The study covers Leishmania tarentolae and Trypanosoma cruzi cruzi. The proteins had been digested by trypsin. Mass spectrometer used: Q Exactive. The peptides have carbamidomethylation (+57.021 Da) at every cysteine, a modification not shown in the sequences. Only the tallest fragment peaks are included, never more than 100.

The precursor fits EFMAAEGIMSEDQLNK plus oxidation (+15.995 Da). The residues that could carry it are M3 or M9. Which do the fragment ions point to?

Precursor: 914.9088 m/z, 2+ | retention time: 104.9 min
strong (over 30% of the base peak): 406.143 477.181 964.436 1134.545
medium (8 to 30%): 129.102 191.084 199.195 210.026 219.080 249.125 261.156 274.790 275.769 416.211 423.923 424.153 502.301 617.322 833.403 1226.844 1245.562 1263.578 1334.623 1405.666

The modification resides on M3; written in full, EFM(ox)AAEGIMSEDQLNK. When tested against y8 at 964.436, y10 at 1134.545 and y11 at 1263.578, the placement at M3 holds and the placement at M9 does not.

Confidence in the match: very strong
What each peak is: y2 = 261.156; y4 = 502.301; y5 = 617.322; y7 = 833.403; y8 = 964.436; y10 = 1134.545; y11 = 1263.578; y12 = 1334.623; y13 = 1405.666; b3 = 424.153; y1-H2O = 129.102; y11-H2O = 1245.562; b3-H2O = 406.143; b4-H2O = 477.181; a2 = 249.125; internal M(ox)A-CO = 191.084; internal M(ox)A = 219.080